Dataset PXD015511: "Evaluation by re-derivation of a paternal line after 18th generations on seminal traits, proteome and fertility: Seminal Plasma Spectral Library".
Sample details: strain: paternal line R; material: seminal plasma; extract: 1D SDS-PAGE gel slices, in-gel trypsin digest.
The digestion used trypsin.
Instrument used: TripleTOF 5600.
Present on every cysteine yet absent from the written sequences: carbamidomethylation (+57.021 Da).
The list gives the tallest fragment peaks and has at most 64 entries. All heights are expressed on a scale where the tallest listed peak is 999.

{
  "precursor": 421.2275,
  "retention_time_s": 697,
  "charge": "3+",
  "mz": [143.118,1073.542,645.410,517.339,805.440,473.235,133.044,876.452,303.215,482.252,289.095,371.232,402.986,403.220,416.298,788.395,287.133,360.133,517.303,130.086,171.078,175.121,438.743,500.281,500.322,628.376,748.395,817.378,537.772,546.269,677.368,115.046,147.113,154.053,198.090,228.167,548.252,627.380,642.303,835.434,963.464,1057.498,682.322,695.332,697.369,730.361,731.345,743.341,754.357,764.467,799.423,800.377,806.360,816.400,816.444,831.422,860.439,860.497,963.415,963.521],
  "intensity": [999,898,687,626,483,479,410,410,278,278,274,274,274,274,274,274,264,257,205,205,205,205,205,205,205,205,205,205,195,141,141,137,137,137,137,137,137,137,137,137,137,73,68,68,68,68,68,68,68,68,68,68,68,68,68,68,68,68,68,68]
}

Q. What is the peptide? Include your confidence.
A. AVQSACQTLRK - high, 99%

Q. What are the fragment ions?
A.
a2: 143.12
y9-H2O: 1073.54
y5: 645.41
y4: 517.34
y6: 805.44
imm. C(cam): 133.04
y2: 303.22
y8(2+): 482.25
CQ internal: 289.10
y6(2+): 403.22
y3: 416.30
y6-NH3: 788.40
QSA internal: 287.13
ACQ internal: 360.13
y1-NH3: 130.09
y7(2+): 438.74
y4-NH3: 500.32
y5-NH3: 628.38
y9-NH3(2+): 537.77
y1: 147.11
y8: 963.52

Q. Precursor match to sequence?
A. Error in ppm: -0.1 (calculated m/z 421.2276).

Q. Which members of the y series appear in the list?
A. y1, y2, y3, y4, y5, y6, y7 and y8.

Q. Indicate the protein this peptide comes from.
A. Aldehyde oxidase 3 (M1ZMP8), residues 1094 to 1104 (other genes whose proteins hold it: 1).